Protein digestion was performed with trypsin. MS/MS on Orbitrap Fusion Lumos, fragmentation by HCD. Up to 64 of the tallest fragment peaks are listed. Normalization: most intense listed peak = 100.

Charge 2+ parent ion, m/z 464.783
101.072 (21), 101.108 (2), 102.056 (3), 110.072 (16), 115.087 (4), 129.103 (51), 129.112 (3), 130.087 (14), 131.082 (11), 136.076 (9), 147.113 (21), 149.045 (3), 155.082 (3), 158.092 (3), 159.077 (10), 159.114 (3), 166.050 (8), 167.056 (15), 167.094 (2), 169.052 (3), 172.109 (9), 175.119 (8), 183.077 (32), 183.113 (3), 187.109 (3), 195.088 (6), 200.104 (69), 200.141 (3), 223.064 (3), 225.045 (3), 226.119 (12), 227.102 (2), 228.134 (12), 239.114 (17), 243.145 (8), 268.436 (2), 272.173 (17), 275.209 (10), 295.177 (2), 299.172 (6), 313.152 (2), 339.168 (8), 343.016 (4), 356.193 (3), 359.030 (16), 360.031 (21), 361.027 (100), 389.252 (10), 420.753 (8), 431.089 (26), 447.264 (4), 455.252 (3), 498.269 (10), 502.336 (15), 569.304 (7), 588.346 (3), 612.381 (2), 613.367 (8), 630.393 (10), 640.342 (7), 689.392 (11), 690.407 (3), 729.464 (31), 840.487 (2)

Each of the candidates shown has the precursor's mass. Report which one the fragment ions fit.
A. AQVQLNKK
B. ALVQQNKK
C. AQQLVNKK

Answer: A
For the b and y ions, the match counts are 8 for A, 3 for B and 5 for C.

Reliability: 99%
Fragment annotation: 200.104 (b2), 129.103 (y1-H2O), 183.077 (b2-NH3), 729.464 (y6), 101.072 (immonium Q), 147.113 (y1), 502.336 (y4), 130.087 (y1-NH3), 630.393 (y5), 275.209 (y2), 389.252 (y3), 172.109 (a2), 420.753 (y7-NH3++), 613.367 (y5-NH3), 299.172 (b3), 356.193 (internal QVQ), 101.108 (immonium K)